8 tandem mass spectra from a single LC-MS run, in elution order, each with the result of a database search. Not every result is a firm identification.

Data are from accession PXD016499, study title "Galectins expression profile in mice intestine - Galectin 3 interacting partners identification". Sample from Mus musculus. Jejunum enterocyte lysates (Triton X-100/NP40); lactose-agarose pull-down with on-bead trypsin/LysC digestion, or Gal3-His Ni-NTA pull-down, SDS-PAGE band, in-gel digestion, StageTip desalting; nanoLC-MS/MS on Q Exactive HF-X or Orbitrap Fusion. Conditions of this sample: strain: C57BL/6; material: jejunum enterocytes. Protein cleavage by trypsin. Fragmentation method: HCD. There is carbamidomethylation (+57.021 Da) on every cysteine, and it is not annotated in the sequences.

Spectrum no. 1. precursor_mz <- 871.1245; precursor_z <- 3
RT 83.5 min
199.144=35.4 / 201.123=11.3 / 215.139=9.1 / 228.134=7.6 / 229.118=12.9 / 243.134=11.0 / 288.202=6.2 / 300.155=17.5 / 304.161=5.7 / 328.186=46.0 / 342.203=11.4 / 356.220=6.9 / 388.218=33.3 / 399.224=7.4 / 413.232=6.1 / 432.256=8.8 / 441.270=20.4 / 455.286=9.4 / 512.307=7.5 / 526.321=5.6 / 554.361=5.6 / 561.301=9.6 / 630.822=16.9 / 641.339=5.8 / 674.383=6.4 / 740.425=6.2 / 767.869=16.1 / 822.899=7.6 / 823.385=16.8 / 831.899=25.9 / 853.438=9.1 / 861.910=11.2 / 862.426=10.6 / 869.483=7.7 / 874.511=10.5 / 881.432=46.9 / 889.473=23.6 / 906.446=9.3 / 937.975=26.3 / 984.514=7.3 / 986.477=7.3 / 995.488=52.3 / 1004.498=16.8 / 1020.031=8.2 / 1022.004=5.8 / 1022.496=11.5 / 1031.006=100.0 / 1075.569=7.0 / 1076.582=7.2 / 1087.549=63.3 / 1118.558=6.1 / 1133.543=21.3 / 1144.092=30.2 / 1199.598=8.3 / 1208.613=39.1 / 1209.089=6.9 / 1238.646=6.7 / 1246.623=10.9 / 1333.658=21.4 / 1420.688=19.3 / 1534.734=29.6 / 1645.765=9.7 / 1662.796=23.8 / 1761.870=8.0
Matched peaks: {"388.218": "y4", "874.511": "y8", "1075.569": "y10", "1238.646": "y11", "906.446": "b7", "630.822": "b11++", "1076.582": "y10 isotope"}
Peptide matches:
1) (+42.01)-HFILTHDPSLGIYNSPYIIPGSK: 30%
2) DILLSGYFFWGNTNLVKNPGSLR: 5%

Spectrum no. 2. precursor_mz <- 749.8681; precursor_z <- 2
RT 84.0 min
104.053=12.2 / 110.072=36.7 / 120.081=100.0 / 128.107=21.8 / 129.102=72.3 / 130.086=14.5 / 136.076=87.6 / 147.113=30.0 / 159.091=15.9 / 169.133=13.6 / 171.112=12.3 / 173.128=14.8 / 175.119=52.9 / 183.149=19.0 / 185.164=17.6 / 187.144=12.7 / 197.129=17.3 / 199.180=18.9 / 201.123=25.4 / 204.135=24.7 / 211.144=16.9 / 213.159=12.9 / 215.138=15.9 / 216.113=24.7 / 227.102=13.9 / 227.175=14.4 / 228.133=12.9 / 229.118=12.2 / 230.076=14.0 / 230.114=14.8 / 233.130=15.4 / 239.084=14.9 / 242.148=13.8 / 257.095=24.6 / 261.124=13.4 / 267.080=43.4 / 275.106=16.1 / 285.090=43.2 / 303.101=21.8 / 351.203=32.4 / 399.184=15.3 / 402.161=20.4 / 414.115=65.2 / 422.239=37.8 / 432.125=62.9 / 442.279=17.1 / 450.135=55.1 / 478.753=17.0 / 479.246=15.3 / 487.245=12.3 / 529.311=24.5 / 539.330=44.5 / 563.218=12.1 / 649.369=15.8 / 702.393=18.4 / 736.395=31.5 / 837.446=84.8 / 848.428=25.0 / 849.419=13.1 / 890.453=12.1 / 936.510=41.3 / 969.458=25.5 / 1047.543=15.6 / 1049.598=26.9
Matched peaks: {"147.113": "y1", "204.135": "y2", "351.203": "y3", "422.239": "y4", "649.369": "y7", "736.395": "y8", "837.446": "y9", "936.510": "y10", "1049.598": "y11", "303.101": "b2", "450.135": "b3", "563.218": "b4", "129.102": "y1-H2O", "130.086": "y1-NH3", "285.090": "b2-H2O", "432.125": "b3-H2O", "275.106": "a2", "228.133": "int(GAV)", "242.148": "int(AVA)", "104.053": "Imm-M", "120.081": "Imm-F"}
Peptide matches:
1) (+42.01)-EMM(+15.99)LVTSGAVAFGK: 85%

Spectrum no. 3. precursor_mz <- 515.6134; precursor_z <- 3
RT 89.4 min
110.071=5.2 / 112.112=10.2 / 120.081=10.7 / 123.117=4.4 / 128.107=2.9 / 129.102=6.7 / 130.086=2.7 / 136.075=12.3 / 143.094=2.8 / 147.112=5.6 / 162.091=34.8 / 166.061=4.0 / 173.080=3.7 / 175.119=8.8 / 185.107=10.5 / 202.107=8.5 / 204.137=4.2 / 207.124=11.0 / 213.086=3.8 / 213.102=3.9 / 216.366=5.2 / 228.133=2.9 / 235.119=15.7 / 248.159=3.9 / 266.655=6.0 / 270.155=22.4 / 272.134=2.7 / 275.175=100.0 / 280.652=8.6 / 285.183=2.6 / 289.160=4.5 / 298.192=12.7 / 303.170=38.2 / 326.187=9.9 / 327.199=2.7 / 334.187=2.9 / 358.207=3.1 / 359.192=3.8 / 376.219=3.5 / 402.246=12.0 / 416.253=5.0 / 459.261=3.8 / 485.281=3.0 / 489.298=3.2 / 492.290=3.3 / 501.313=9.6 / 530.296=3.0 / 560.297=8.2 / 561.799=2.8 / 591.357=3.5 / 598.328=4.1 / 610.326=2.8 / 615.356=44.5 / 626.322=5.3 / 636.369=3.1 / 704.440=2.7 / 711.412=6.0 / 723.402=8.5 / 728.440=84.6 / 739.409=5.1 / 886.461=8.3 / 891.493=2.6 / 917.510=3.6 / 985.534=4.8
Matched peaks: {"147.112": "y1", "248.159": "y2", "376.219": "y3", "489.298": "y4", "636.369": "y5", "723.402": "y6", "886.461": "y7", "985.534": "y8", "561.799": "y9++", "610.326": "y10++", "326.187": "b2", "560.297": "b4", "280.652": "b4++", "129.102": "y1-H2O", "130.086": "y1-NH3", "358.207": "y3-H2O", "359.192": "y3-NH3", "112.112": "a1", "298.192": "a2", "334.187": "int(PHV)", "110.071": "Imm-H", "120.081": "Imm-F", "136.075": "Imm-Y"}
Peptide matches:
1) (+26.02)-IWPHVYSFLQTK: 85%

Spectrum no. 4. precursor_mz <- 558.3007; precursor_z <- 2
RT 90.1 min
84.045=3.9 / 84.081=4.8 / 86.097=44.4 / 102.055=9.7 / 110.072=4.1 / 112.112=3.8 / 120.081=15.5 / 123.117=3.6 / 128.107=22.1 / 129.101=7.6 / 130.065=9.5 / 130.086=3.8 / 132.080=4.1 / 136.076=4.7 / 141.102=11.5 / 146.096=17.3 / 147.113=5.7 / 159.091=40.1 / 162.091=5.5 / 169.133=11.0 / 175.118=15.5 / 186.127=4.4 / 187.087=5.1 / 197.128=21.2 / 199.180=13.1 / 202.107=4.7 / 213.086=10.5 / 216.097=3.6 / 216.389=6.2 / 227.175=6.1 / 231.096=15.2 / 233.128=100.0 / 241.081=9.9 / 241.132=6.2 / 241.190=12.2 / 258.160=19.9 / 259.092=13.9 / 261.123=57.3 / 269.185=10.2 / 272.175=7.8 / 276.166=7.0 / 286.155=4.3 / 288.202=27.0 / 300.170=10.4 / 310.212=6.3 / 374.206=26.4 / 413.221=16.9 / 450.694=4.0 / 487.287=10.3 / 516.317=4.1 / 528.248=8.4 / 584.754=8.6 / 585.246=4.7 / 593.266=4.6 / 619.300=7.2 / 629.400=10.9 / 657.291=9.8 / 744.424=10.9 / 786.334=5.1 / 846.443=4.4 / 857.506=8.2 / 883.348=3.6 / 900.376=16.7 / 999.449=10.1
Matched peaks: {"175.118": "y1", "288.202": "y2", "516.317": "y4", "629.400": "y5", "744.424": "y6", "857.506": "y7", "259.092": "b2", "241.081": "b2-H2O", "102.055": "a1", "231.096": "a2", "84.045": "Imm-E-H2O", "86.097": "Imm-L/I"}
Peptide matches:
1) (+42.01)-SELDLLDIR: 80%

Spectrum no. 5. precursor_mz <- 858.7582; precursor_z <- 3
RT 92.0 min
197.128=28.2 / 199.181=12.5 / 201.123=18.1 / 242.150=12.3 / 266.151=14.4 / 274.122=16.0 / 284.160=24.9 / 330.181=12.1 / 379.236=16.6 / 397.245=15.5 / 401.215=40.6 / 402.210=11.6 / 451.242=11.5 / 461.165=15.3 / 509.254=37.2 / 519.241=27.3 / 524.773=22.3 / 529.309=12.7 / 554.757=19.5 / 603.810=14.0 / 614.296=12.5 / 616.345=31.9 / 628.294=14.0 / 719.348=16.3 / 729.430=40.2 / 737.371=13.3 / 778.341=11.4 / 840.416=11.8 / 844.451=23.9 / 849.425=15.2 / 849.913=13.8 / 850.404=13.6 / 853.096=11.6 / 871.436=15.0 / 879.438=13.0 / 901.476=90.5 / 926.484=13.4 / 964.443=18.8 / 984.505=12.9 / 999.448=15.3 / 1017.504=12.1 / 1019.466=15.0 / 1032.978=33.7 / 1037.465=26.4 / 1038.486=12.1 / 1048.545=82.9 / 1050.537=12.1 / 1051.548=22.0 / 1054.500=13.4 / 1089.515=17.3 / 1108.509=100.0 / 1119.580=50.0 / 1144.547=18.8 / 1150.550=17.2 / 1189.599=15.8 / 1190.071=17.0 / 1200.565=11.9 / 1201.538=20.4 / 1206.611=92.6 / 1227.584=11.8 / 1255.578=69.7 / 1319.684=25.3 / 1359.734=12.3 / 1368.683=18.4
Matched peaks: {"401.215": "y3", "529.309": "y4", "616.345": "y5", "729.430": "y6", "844.451": "y7", "901.476": "y8", "451.242": "y8++", "1048.545": "y9", "524.773": "y9++", "1119.580": "y10", "1206.611": "y11", "603.810": "y11++", "1319.684": "y12", "849.425": "y15++", "964.443": "y17++", "1032.978": "y18++", "1089.515": "y19++", "197.128": "b2", "284.160": "b3", "397.245": "b4", "1037.465": "b9", "519.241": "b9++", "1108.509": "b10", "554.757": "b10++", "1255.578": "b11", "628.294": "b11++", "840.416": "y15-H2O++", "266.151": "b3-H2O", "379.236": "b4-H2O", "1019.466": "b9-H2O", "719.348": "b13-H2O++", "1227.584": "a11", "853.096": "precursor-NH3+++", "201.123": "int(SI)"}
Peptide matches:
1) (+26.02)-VASILHDDCAFLSAFGDLSKPER: 75%

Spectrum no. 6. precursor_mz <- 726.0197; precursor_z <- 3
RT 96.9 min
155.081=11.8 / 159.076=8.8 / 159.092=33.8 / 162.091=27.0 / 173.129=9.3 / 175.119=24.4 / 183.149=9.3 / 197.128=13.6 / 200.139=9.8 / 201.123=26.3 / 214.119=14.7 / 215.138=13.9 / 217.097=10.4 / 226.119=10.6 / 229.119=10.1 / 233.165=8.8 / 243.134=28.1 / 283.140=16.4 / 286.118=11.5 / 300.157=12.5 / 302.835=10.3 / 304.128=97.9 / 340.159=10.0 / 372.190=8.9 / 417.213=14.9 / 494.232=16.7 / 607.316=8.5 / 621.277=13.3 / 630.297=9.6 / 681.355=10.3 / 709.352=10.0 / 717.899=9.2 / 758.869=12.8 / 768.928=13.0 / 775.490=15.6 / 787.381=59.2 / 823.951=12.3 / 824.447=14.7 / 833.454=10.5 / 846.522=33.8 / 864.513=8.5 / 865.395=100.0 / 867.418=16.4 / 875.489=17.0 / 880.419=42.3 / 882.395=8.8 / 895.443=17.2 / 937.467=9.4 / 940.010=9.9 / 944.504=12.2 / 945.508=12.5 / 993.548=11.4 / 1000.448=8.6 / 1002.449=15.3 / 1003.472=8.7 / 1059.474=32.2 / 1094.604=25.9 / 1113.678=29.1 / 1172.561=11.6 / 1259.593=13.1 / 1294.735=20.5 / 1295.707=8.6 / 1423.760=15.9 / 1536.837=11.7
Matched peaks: {"175.119": "y1", "621.277": "y6", "865.395": "y8", "1002.449": "y9", "1059.474": "y10", "1172.561": "y11", "1259.593": "y12", "630.297": "y12++", "758.869": "y15++", "787.381": "y16++", "880.419": "y17++", "304.128": "b2", "417.213": "b3", "286.118": "b2-H2O", "162.091": "a1", "159.076": "int(TG)", "173.129": "int(SL-CO)", "201.123": "int(SL)", "159.092": "Imm-W"}
Peptide matches:
1) (+42.01)-FNIWGGSLSLGHPFGATGCR: 85%

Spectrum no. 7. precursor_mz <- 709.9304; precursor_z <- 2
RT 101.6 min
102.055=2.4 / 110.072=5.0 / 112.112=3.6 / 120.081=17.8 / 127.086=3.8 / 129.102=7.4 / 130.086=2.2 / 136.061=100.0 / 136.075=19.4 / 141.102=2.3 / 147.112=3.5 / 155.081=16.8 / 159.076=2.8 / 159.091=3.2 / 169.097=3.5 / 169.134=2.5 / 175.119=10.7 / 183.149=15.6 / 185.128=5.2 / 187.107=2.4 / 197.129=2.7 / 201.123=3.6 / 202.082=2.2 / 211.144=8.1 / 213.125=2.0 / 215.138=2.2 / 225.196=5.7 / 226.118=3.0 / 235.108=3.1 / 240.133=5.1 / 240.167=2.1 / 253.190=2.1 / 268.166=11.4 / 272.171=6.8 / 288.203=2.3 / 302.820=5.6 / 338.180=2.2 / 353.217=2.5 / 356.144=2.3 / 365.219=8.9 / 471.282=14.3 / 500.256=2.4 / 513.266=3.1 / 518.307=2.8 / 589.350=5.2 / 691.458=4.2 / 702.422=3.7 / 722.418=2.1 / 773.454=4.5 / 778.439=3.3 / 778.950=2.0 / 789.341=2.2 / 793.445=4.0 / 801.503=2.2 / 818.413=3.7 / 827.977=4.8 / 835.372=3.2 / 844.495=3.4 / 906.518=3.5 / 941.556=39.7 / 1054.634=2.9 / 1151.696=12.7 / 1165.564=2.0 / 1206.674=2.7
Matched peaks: {"175.119": "y1", "272.171": "y2", "518.307": "y4", "589.350": "y5", "702.422": "y6", "773.454": "y7", "844.495": "y8", "941.556": "y9", "471.282": "y9++", "1054.634": "y10", "1151.696": "y11", "155.081": "b2", "268.166": "b3", "365.219": "b4", "127.086": "a2", "240.167": "a3", "240.133": "int(PAA)", "353.217": "int(LPAA)", "120.081": "Imm-F"}
Peptide matches:
1) (+26.02)-AGLPLPAALAFVPR: 85%

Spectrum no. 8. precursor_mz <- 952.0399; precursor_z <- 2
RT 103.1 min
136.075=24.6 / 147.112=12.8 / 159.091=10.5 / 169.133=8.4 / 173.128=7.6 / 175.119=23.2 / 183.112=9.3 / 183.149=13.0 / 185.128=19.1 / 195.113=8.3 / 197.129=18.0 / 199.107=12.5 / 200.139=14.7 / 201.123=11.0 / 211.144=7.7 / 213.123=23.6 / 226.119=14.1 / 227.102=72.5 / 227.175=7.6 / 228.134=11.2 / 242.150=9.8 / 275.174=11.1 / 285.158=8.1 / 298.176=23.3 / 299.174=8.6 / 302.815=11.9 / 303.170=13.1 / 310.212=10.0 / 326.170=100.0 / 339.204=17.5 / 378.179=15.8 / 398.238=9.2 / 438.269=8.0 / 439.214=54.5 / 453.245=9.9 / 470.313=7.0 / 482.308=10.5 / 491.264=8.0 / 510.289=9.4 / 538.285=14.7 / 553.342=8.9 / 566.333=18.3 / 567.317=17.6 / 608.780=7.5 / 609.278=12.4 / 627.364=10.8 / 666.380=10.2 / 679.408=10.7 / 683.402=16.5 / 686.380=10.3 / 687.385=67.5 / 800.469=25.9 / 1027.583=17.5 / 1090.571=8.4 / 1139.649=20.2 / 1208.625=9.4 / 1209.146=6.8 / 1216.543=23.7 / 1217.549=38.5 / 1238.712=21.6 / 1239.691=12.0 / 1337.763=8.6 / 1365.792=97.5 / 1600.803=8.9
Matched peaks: {"147.112": "y1", "378.179": "y3", "491.264": "y4", "687.385": "y6", "800.469": "y7", "1027.583": "y9", "1365.792": "y12", "683.402": "y12++", "213.123": "b2", "439.214": "b4", "538.285": "b5", "200.139": "y2-H2O", "201.123": "y2-NH3", "195.113": "b2-H2O", "185.128": "a2", "510.289": "a5", "310.212": "int(VPL)", "326.170": "int(PEV)", "339.204": "int(PLQ)", "438.269": "int(VPLQ)", "453.245": "int(PLQN)", "679.408": "int(PLQNIL)"}
Peptide matches:
1) (+26.02)-VSPEVPLQNILPVICAK: 90%